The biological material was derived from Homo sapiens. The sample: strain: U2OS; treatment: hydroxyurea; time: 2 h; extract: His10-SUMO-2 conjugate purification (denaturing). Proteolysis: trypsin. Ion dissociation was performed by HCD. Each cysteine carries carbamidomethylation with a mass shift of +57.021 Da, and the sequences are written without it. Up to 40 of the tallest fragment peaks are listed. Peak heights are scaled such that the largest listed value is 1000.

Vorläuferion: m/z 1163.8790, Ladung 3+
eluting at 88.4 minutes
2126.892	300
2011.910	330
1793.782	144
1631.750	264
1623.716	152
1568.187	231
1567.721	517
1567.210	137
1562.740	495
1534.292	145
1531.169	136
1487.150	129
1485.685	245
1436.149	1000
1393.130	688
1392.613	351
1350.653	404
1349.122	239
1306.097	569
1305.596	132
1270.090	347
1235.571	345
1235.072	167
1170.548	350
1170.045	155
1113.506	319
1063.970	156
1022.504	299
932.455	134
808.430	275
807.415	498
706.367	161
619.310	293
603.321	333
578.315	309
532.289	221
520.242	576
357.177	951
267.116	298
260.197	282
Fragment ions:
260.20: y2
357.18: b3
520.24: b4
619.31: b5
1063.97: y18^2+
1113.51: y19^2+
1170.05: y20^2+
1170.55: y20^2+ isotope
1270.09: y22^2+
1305.60: y23^2+
1349.12: y24^2+
1350.65: y11
1436.15: y26^2+
1485.69: y27^2+
1562.74: y13
1567.21: y28^2+
1631.75: y29^2+
1793.78: y15
2011.91: y17
Candidates, best first:
1) NIEYVSSSAAELVDAFCAPDTVCRLCGEDLK	90%
Modified residues: only the fixed ones; Elemental formula: C147H233N39O53S3; Calculated mass: 3488.5898 Da; Precursor error: +7.3 ppm; Explained intensity: 52%; Protein match: Ras-responsive element-binding protein 1 (RREB1, Q92766); Residues: 733-763; Species: Homo sapiens; Observed mass: 3488.615 Da; Stretches of unproven order: N1-I2, A10-E11, A15-F16, C17-A18, P19-D20, T21-D29, L30-K31